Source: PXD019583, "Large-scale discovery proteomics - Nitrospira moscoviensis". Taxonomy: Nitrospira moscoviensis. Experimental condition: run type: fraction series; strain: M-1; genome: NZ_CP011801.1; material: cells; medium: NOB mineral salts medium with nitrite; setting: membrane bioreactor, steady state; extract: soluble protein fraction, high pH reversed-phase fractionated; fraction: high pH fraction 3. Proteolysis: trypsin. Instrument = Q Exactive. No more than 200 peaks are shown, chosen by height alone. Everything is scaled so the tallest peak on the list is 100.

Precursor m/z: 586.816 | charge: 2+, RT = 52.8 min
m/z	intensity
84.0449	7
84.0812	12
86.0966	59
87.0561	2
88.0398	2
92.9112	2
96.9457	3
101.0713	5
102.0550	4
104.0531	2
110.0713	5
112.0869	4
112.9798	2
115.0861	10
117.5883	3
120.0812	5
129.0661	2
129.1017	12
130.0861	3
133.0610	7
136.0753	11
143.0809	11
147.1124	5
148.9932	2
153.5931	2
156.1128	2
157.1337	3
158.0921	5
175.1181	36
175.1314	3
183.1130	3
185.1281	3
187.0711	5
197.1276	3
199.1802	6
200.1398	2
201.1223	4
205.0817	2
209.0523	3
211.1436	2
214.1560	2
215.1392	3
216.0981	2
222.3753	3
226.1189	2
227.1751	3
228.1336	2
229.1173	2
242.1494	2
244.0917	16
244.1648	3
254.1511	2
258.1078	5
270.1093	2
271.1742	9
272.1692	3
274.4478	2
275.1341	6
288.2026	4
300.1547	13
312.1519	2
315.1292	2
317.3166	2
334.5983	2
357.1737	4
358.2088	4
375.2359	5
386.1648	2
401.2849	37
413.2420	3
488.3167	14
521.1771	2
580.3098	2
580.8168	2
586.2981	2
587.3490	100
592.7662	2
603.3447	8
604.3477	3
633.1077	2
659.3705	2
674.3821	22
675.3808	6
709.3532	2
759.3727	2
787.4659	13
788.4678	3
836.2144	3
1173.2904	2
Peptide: AADQLADISLR
P(correct): 0.99
Modified residues: none
Formula: C49H85N15O18
Calculated monoisotopic mass: 1171.6197 Da
Matched intensity: 50%
Bond coverage: 9 of 10
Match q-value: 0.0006
Source protein: Putative Efflux transporter, membrane fusion protein (NITMOv2_4292, A0A0K2GIH5)
Organism: Nitrospira moscoviensis
Order taken from the database: none
Identified fragments: {"84.04": "imm Q-NH3", "86.10": "imm L/I", "88.04": "imm D", "101.07": "imm Q", "112.09": "imm R-NH3", "115.09": "a2", "143.08": "b2", "157.13": "internal LA-CO", "158.09": "y1-NH3", "175.12": "y1", "183.11": "internal IS-H2O", "185.13": "internal LA", "187.07": "internal AD", "201.12": "internal IS", "214.16": "internal QL-CO", "216.10": "internal DQ-CO", "229.12": "internal DI", "242.15": "internal QL", "244.09": "internal DQ", "258.11": "b3", "271.17": "y2-NH3", "288.20": "y2", "300.15": "internal LAD", "315.13": "internal ADQ", "357.17": "internal DQL", "358.21": "y3-NH3", "375.24": "y3", "386.16": "b4", "413.24": "internal LADI", "488.32": "y4", "603.34": "y5", "604.35": "y5 isotope", "674.38": "y6", "675.38": "y6 isotope", "787.47": "y7", "788.47": "y7 isotope"}